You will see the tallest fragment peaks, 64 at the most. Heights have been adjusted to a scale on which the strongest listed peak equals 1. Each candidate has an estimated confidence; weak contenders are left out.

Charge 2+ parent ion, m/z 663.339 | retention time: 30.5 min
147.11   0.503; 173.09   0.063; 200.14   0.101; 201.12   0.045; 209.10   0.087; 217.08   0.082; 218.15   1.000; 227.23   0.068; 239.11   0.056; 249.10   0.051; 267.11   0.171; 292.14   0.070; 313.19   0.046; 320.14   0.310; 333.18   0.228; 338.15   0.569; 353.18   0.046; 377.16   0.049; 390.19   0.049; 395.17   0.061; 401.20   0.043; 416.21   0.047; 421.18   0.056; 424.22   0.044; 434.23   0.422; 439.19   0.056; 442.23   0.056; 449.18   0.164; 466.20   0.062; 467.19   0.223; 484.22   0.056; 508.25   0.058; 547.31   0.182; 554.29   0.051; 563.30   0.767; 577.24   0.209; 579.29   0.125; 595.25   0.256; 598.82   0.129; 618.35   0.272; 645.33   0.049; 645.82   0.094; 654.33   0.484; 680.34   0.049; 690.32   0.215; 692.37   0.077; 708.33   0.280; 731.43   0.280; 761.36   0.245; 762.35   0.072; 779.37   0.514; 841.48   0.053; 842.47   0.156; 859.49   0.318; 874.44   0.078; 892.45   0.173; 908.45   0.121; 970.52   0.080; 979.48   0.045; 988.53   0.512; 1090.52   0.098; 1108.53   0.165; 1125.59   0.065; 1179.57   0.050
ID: EAHEQLAITDAK, 99%
Elemental formula: C56H92N16O21
Matched intensity: 92%
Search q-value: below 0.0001
Source protein: Nucleolar protein 58 (nop58, Q6P6X6)
Location: 83-94
Precursor neutral mass: 1324.663 Da
Residues the ladder does not order: none
Peak identities:
147.11,y1
173.09,a2
200.14,y2-H2O
201.12,y2-NH3
209.10,internal-AH
217.08,internal-TD
218.15,y2
239.11,internal-HE-CO
249.10,internal-HE-H2O
267.11,internal-HE
313.19,internal-QLA
320.14,b3-H2O
333.18,y3
338.15,b3
377.16,internal-HEQ-H2O
390.19,b7++
395.17,internal-HEQ
401.20,internal-AITD
416.21,y4-H2O
434.23,y4
439.19,a4
442.23,internal-EQLA
449.18,b4-H2O
466.20,internal-AHEQ
467.19,b4
508.25,internal-HEQL
547.31,y5
554.29,y10-H2O++
563.30,y10++
577.24,b5-H2O
595.25,b5
598.82,y11++
618.35,y6
654.33,prec-H2O++
680.34,a6
690.32,b6-H2O
708.33,b6
731.43,y7
761.36,b7-H2O
779.37,b7
841.48,y8-H2O
842.47,y8-NH3
859.49,y8
874.44,b8-H2O
892.45,b8
970.52,y9-H2O
988.53,y9
1090.52,b10-H2O
1108.53,b10
1125.59,y10
1179.57,b11

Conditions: The analysed material came from Danio rerio. Enzyme: trypsin. Spectra were acquired by HCD fragmentation.